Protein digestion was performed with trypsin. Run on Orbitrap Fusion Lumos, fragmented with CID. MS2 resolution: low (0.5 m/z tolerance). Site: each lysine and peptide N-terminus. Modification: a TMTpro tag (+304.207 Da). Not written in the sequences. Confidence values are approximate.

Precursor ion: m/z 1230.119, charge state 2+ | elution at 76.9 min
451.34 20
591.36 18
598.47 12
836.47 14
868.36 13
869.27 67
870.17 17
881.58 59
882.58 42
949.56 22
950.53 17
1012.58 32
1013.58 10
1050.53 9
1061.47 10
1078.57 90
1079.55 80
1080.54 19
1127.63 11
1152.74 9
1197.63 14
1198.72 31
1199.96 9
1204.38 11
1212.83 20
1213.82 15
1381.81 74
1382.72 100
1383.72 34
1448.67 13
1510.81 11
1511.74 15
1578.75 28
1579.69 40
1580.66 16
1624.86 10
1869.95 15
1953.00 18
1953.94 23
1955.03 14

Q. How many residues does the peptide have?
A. It contains 16 residues.

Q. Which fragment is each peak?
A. y1 451.34 | y2 598.47 | y4 881.58 | y5 1012.58 | y7 1197.63 | y9 1381.81 | y10 1510.81 | b3 591.36 | b5 836.47 | b6 949.56 | b7 1078.57 | b12 1578.75 | b7-NH3 1061.47 | a7 1050.53 | y4 M+1 882.58 | y5 M+1 1013.58

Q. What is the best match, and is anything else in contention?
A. {"NGDNMLEPSANMPWFK": "99%"}

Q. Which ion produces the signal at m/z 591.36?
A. Ion b3 is the peak at m/z 591.36: the first 3 residues (NGD), charge 1+.

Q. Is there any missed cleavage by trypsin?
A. No missed sites.

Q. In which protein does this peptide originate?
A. Elongation factor 1-alpha 1 (EEF1A1, P68104), residues 197 to 212 (shared; other genes: 1).

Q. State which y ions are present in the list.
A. y1, y2, y4, y5, y7, y9 and y10.